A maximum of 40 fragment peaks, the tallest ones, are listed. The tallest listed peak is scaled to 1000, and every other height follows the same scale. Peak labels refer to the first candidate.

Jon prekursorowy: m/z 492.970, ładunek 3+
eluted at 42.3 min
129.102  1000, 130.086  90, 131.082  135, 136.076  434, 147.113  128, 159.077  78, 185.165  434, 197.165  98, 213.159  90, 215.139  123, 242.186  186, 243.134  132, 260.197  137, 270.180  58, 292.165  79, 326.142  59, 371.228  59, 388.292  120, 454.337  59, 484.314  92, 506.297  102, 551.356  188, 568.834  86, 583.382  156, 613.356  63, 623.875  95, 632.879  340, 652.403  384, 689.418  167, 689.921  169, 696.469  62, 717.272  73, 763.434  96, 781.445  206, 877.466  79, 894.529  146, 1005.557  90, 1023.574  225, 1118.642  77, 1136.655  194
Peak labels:
y(1): 147.113
y(2): 260.197
y(3): 388.292
y(4): 551.356
y(5): 652.403
y(6): 781.445
y(7): 894.529
y(8): 1023.574
y(9): 1136.655
y(9)++: 568.834
y(10)++: 632.879
y(11)++: 689.418
b(2): 213.159
b(4): 454.337
b(5): 583.382
b(6): 696.469
y(1)-H2O: 129.102
y(1)-NH3: 130.086
y(2)-H2O: 242.186
y(6)-H2O: 763.434
y(8)-H2O: 1005.557
y(9)-H2O: 1118.642
y(10)-H2O++: 623.875
a(2): 185.165
IE-CO internal: 215.139
IE internal: 243.134
YK internal: 292.165
KIE internal: 371.228
LKIE internal: 484.314
TYKL internal: 506.297
imm. Y: 136.076
y(11)++ isotope: 689.921
Likeliest peptide: VLKIELETYKLK 0.90
Modified residues: none; Theoretical neutral mass: 1475.8963 Da; Species: Homo sapiens; Observed mass: 1475.888 Da; Order taken from the database: none

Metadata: Origin (species): Homo sapiens. Digest: trypsin. MS2 fragmentation method: HCD.